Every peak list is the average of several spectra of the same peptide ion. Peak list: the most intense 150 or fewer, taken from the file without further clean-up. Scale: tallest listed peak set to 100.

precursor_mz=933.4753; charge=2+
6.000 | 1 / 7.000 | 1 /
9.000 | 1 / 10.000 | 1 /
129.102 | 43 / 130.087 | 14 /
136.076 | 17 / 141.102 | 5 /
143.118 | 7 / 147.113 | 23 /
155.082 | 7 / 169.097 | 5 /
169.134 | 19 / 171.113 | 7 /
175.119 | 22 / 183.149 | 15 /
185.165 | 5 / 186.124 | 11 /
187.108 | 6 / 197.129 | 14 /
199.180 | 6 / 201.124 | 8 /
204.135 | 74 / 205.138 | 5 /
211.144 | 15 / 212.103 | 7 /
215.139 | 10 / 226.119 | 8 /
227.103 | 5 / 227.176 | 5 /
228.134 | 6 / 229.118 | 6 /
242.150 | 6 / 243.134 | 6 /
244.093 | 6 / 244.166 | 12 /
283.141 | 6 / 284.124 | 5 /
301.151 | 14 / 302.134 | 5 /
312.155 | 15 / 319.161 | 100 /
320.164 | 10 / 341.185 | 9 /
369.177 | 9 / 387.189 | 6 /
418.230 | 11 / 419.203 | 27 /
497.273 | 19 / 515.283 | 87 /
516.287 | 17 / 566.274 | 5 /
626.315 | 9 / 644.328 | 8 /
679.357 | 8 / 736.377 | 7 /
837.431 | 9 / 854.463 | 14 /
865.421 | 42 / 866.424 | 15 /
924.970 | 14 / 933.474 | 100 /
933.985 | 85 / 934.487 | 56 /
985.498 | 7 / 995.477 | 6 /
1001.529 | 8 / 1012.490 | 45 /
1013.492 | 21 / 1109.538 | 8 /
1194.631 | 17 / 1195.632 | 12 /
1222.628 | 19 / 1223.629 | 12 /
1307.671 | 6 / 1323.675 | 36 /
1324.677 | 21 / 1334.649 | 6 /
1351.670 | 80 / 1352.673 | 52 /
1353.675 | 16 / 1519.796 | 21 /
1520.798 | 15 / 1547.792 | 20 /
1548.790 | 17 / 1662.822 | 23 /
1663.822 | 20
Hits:
1. RFDFLGEFPLEPVN[Deamidated]GK [confident]
Theoretical neutral mass: 1864.9360 Da | Matched intensity: 88% | Cleavages seen: 13 of 15 | Protein: UDP-N-acetylmuramate--L-alanine ligase (murC, P17952) | Location: 327-342 | Species: Escherichia coli | Order not shown by the fragments: R1-D3
Peaks accounted for:
m/z 129.10: y1-H2O+
m/z 130.09: y1-NH3+
m/z 143.12: internal LG-CO
m/z 147.11: y1+
m/z 169.13: internal PV-CO
m/z 171.11: internal LG
m/z 183.15: internal PL-CO
m/z 186.12: y2-H2O+
m/z 187.11: y2-NH3+
m/z 197.13: internal PV
m/z 204.14: y2+
m/z 205.14: y2+ isotope
m/z 211.14: internal PL
m/z 215.14: internal LE-CO
m/z 227.10: internal EP
m/z 243.13: internal LE
m/z 301.15: y3-H2O+
m/z 302.13: y3-NH3+
m/z 312.16: internal PVN[Deamidated]
m/z 319.16: y3+
m/z 320.16: y3+ isotope
m/z 369.18: internal PVN[Deamidated]G
m/z 418.23: y4+
m/z 419.20: b3+
m/z 515.28: y5+
m/z 516.29: y5+ isotope
m/z 566.27: b4+
m/z 626.32: y6-H2O+
m/z 644.33: y6+
m/z 679.36: b5+
m/z 736.38: b6+
m/z 837.43: y8-NH3+
m/z 854.46: y8+
m/z 865.42: b7+
m/z 866.42: b7+ isotope
m/z 924.97: prec-NH3++
m/z 933.47: prec++
m/z 933.99: prec++ isotope
m/z 934.49: prec++ 2nd isotope
m/z 1001.53: y9+
m/z 1012.49: b8+
m/z 1013.49: b8+ isotope
m/z 1109.54: b9+
m/z 1194.63: a10+
m/z 1195.63: a10+ isotope
m/z 1222.63: b10+
m/z 1223.63: b10+ isotope
m/z 1323.68: a11+
m/z 1324.68: a11+ isotope
m/z 1334.65: b11-NH3+
m/z 1351.67: b11+
m/z 1352.67: b11+ isotope
m/z 1353.68: b11+ 2nd isotope
m/z 1519.80: a13+
m/z 1520.80: a13+ isotope
m/z 1547.79: b13+
m/z 1548.79: b13+ isotope
m/z 1662.82: b14+
m/z 1663.82: b14+ isotope

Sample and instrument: The specimen is from Escherichia coli. For these spectra the fragmentation method was HCD.